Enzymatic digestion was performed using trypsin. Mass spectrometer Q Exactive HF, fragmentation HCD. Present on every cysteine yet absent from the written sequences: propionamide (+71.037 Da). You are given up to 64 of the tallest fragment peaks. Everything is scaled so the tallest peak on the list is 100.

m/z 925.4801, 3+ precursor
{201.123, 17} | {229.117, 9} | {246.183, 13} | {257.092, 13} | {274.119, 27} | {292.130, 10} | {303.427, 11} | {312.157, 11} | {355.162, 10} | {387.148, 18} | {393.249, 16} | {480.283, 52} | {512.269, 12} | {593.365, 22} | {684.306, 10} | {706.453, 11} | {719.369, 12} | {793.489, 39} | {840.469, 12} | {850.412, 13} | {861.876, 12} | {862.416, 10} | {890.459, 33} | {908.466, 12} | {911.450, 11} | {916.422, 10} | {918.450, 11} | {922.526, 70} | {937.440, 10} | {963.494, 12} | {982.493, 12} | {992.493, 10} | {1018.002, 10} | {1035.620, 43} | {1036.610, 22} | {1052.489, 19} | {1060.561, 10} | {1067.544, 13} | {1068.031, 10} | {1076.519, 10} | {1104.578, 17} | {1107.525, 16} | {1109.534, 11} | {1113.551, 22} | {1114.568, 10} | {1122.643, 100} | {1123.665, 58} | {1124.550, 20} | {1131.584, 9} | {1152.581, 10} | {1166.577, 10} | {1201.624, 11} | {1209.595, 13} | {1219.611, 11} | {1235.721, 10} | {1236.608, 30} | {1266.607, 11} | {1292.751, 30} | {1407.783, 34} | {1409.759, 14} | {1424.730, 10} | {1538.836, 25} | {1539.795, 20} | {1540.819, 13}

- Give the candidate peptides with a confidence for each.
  {"WSMIDKYQALMDGLSLESLLSFVK": "99%"}

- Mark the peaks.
    201.123 int LS
  229.117 int ID
  246.183 y2
  274.119 b2
  292.130 int YQ
  387.148 b3-H2O
  393.249 y3
  480.283 y4
  593.365 y5
  706.453 y6
  793.489 y7
  918.450 b16-NH3^2
  922.526 y8
  1035.620 y9
  1052.489 b8
  1122.643 y10
  1235.721 y11
  1236.608 b10
  1292.751 y12
  1407.783 y13
  1538.836 y14

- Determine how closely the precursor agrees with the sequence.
  The theoretical value, m/z 925.4763, yields a relative error of +4.1 ppm.

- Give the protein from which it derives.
  Nardilysin (NRDC, O43847), residues 826 to 849.